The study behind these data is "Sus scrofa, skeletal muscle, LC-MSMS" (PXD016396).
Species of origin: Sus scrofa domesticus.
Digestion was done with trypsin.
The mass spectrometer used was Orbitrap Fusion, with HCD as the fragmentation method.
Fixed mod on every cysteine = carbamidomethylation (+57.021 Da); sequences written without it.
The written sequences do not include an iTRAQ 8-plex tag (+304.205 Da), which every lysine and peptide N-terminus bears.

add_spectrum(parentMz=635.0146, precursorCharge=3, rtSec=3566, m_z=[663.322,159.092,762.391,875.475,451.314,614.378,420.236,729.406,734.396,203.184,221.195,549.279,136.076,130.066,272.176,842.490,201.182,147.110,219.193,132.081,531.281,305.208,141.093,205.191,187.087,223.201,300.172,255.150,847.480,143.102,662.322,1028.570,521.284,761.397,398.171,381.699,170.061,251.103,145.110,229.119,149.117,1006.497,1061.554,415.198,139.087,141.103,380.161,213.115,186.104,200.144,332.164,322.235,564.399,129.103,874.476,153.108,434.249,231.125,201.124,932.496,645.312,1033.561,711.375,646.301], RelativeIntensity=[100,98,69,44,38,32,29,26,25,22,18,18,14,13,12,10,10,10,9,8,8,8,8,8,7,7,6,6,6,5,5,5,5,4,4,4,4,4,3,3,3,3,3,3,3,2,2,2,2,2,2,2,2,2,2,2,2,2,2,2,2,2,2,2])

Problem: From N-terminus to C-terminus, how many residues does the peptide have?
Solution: It has 10 residues.

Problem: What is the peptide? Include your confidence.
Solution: DENVLWLDYK (secure, 99%)

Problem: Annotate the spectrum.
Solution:
m/z 136.076: Y immonium
m/z 159.092: W immonium
m/z 201.124: internal-LD-CO
m/z 229.119: internal-LD
m/z 272.176: internal-LW-CO
m/z 300.172: internal-LW
m/z 415.198: internal-WLD
m/z 420.236: b1+
m/z 451.314: y1+
m/z 521.284: a2+
m/z 549.279: b2+
m/z 614.378: y2+
m/z 645.312: b3-H2O+
m/z 646.301: b3-NH3+
m/z 663.322: b3+
m/z 729.406: y3+
m/z 734.396: a4+
m/z 762.391: b4+
m/z 842.490: y4+
m/z 847.480: a5+
m/z 875.475: b5+
m/z 1028.570: y5+
m/z 1033.561: a6+
m/z 1061.554: b6+